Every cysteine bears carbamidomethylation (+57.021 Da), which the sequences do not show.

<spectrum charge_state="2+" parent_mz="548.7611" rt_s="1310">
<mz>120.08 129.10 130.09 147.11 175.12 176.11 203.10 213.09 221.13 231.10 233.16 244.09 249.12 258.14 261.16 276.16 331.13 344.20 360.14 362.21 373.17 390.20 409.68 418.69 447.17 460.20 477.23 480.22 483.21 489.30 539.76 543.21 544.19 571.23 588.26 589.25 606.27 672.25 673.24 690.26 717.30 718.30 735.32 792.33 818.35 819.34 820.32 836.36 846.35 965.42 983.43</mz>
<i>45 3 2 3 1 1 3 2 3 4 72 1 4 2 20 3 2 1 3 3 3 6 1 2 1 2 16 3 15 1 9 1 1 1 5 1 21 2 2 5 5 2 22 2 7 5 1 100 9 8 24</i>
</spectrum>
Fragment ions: y1 +K = 147.11, y2 +E = 276.16, y3 +N = 390.20, y4 +S = 477.23, y5 +E = 606.27, y6 +E = 735.32, y7 +T = 836.36, y7^2 = 418.69, y8 +F = 983.43, b2 +LF = 261.16, b3 +T = 362.21, y1-18 = 129.10, y1-17 = 130.09, y2-18 = 258.14, y3-17 = 373.17, y4-17 = 460.20, y5-18 = 588.26, y5-17 = 589.25, y6-18 = 717.30, y7-18 = 818.35, y7-17 = 819.34, y7-18^2 = 409.68, y8-18 = 965.42, y8-18^2 = 483.21, b3-18 = 344.20, a2 = 233.16, parent-18^2 = 539.76, TE-28 internal = 203.10, TE-18 internal = 213.09, FT-28 internal = 221.13, TE internal = 231.10, NE internal = 244.09, FT internal = 249.12, ESN internal = 331.13, TEE internal = 360.14, TEES internal = 447.17, F immonium = 120.08
Sequence: LFTEESNEK (0.99)
Molecular formula: C47H73N11O19
Calculated mass: 1095.5084 Da
Precursor error: -0.7 ppm
Neutral mass: 1095.508 Da
Order not shown by the fragments: none

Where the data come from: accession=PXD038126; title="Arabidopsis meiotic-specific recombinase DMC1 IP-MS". Sample species: Arabidopsis thaliana. Anti-FLAG immunoprecipitation; reduction with DTT, acrylamide alkylation, FASP trypsin digestion; nanoLC (EASY-nLC 1200, C18) coupled to Orbitrap Fusion Lumos, HCD data-dependent MS/MS; Proteome Discoverer/Mascot search with lysine ubiquitination. The sample: treatment: anti-FLAG immunoprecipitation. Proteolytic enzyme: trypsin. Instrument = Orbitrap Fusion Lumos; fragmentation = HCD.